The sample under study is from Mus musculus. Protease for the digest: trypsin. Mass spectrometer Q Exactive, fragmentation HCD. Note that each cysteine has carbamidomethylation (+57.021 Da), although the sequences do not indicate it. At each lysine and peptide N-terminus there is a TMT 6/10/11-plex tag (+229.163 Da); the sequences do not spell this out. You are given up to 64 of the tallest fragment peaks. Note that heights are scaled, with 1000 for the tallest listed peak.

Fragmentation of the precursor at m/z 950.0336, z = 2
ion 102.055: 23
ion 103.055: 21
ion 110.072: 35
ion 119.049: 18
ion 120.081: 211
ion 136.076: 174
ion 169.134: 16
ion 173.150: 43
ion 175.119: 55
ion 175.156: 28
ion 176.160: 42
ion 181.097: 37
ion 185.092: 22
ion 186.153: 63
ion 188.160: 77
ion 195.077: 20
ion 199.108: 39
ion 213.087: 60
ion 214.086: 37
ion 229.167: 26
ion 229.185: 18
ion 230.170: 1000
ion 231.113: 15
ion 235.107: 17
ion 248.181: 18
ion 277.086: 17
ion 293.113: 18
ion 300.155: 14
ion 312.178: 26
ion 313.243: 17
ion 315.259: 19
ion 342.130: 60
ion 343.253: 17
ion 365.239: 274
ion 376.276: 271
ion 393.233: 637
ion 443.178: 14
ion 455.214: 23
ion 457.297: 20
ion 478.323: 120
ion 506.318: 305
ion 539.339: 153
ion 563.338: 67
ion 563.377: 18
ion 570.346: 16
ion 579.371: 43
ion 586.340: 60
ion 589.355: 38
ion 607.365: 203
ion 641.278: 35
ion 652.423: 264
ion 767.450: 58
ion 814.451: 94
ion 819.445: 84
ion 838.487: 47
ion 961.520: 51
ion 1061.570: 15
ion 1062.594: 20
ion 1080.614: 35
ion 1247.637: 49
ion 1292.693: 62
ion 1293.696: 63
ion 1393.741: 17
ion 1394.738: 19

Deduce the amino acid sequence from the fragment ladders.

A neutral mass of 1898.053 Da follows from the precursor at m/z 950.0336 with charge 2+.

y ions read from the C-terminal end; the starting point is water plus a proton (19.018):
y1 376.276: +357.258 = K(+229.16)
y2 539.339: +163.063 = Y
y3 652.423: +113.084 = L/I
y4 767.450: +115.027 = D
y5 838.487: +71.037 = A
y7 1080.614: +242.127 = a gap that may be E + L/I (this step gives no order)
y9 1292.693: +212.079 = a gap that may be D + P (this step gives no order)
y10 1393.741: +101.048 = T
Final y -> MH+: 505.32 = a gap that may be L/I + Y, after taking off the terminal +229.16 (this step gives no order)

b ladder, starting at 1.007 for a proton, read from the N-terminus:
b1 393.233: +392.226 = Y with the terminal +229.16
b2 506.318: +113.085 = L/I
b3 607.365: +101.047 = T
b5 819.445: +212.080 = a gap that may be D + P (this step gives no order)
b7 1061.570: +242.125 = a gap that may be E + L/I (this step gives no order)
b ion 1247.637: +186.067 = a gap that may be W, or A + D, or E + G (this step gives no order)
What is left from the last b ion to MH+ less water: 633.41 = an unresolved gap

Together the steps give YLT<gap 212.080><gap 242.125>ADLYK, with each open stretch written as its mass. L = Leu or Ile.

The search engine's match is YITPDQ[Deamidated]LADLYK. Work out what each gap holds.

212.080: PD, 212.080 by calculation
242.125: Q[Deamidated]L, 242.127 by calculation
The whole peptide comes to 1898.044 Da, against 1898.053 measured.

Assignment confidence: secure, 98%
Fragment annotation:
376.276 y1
539.339 y2
652.423 y3
767.450 y4
838.487 y5
1080.614 y7
1292.693 y9
1393.741 y10
393.233 b1
506.318 b2
607.365 b3
819.445 b5
1061.570 b7
1247.637 b9
1062.594 y7-H2O
589.355 b3-H2O
365.239 a1
478.323 a2
579.371 a3
181.097 internal TP-H2O
185.092 internal PD-CO
199.108 internal TP
213.087 internal PD
300.155 internal LAD
342.130 internal PDQ[Deamidated]
443.178 internal TPDQ[Deamidated]
455.214 internal PDQ[Deamidated]L
641.278 internal PDQ[Deamidated]LAD
136.076 immonium Y
230.170 intact tag
1293.696 y9 13C
1394.738 y10 13C